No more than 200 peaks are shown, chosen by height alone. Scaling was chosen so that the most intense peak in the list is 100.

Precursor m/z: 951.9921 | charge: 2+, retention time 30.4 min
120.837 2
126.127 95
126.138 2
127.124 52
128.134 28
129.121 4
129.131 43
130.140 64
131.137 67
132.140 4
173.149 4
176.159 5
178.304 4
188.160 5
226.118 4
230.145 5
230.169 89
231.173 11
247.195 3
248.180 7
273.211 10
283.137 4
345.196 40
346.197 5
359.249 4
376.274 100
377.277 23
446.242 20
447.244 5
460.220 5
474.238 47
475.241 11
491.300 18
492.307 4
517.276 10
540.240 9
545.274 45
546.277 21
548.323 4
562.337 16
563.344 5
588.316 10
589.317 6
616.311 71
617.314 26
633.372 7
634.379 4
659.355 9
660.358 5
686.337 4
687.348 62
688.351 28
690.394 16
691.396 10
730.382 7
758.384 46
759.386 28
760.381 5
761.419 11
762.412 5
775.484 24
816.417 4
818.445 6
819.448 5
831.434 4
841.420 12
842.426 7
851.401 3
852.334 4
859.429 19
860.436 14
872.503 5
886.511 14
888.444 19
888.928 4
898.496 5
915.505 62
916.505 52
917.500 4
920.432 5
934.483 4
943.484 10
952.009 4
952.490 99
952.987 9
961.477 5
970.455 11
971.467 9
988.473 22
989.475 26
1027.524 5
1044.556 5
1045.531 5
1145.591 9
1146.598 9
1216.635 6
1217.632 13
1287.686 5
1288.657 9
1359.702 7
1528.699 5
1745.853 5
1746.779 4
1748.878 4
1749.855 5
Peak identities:
376.274  y1
126.127  tag reporter
230.169  intact tag
616.311  b4
131.137  tag reporter
130.140  tag reporter
687.348  b5
915.505  y8
127.124  tag reporter
916.505  y8 M+1
474.238  b2
758.384  b6
545.274  b3
129.131  tag reporter
345.196  b1
688.351  b5 M+1
759.386  b6 M+1
128.134  tag reporter
989.475  b8 M+1
617.314  b4 M+1
377.277  y1 M+1
988.473  b8
546.277  b3 M+1
446.242  a2
859.429  b7
491.300  y2
690.394  y5
562.337  y3
860.436  b7 M+1
841.420  b7-H2O
970.455  b8-H2O
231.173  intact tag M+1
475.241  b2 M+1
943.484  precursor-NH3++
588.316  a4
517.276  a3
691.396  y5 M+1
659.355  a5
1146.598  y10 M+1
1145.591  y10
842.426  b7-H2O M+1
633.372  y4
818.445  y7
589.317  a4 M+1
1216.635  y11
1027.524  y9-NH3
346.197  b1 M+1
1044.556  y9
819.448  y7 M+1
563.344  y3 M+1
447.244  a2 M+1
660.358  a5 M+1
492.307  y2 M+1
132.140  tag reporter M+1
226.118  internal PGA
831.434  a7
283.137  internal PGAG
917.500  y8 M+2
634.379  y4 M+1
359.249  y1-NH3
Potential peptides:
* (+229.16)-DEAAAATEPGAGAADK(+229.16): secure
Mods: a TMT 6/10/11-plex tag on the N-terminus and a TMT 6/10/11-plex tag on K16 | Monoisotopic mass: 1901.9736 Da | Bond coverage: 14 of 15 | Protein match: Myristoylated alanine-rich C-kinase substrate (Marcks, P26645) | Species: Mus musculus | Measured neutral mass: 1901.970 Da | Order taken from the database: G10-A11

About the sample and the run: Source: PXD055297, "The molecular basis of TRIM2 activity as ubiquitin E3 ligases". Organisms in this study: Homo sapiens and Mus musculus. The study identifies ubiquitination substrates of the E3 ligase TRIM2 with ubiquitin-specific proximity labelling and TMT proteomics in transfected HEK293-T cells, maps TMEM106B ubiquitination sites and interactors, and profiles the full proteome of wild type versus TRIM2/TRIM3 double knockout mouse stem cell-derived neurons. The sample: method: TMT isobaric labelling, high pH reversed-phase fractionation, nanoLC-MS/MS DDA; fraction: fraction 3. Protease for the digest: trypsin. Peptide fragmentation: HCD.